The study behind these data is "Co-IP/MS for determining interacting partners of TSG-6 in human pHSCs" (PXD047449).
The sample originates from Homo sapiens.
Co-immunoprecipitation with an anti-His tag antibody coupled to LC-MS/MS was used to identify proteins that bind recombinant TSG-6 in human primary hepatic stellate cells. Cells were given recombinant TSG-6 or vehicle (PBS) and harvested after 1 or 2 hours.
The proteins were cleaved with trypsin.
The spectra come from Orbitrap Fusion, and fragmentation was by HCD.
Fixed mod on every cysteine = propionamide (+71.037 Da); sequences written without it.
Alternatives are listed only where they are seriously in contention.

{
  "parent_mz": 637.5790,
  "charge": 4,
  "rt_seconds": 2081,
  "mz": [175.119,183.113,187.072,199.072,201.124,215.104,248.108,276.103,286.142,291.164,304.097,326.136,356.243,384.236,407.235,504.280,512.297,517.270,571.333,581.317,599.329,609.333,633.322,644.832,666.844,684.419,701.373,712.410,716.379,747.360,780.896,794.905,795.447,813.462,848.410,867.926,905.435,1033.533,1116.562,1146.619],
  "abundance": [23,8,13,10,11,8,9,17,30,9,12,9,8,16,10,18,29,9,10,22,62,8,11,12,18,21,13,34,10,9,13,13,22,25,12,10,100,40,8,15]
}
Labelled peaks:
175.119  y1 +R
504.280  y4 +SLE
633.322  y5 +E
747.360  y6 +N
848.410  y7 +T
905.435  y8 +G
1033.533  y9 +K
517.270  y9^2
1146.619  y10 +L
609.333  y11^2 +A
666.844  y12^2 +D
716.379  y13^2 +V
780.896  y14^2 +E
867.926  y15^2 +C
384.236  b3 +RQV
512.297  b4 +Q
599.329  b5 +S
712.410  b6 +L
813.462  b7 +T
407.235  b7^2
1116.562  b9 +CE
581.317  b5-18
291.164  b5-18^2
795.447  b7-18
356.243  a3
571.333  a5
684.419  a6
183.113  int SL-18
187.072  int DA
201.124  int SL
215.104  int VD
248.108  int TC-28
276.103  int TC
286.142  int VDA
304.097  int CE
Rank 1: RQVQSLTCEVDALKGTNESLER
Confidence in the match: confident, 99%
Also possible: -
Formula: C104H179N33O39S | Calculated mass: 2546.2759 Da | Precursor mass error: +4.3 ppm | Explained intensity: 92% | Source protein: Vimentin (VIM, P08670) | Location: 321-342 | Residues the ladder does not order: R1-V3, S19-E21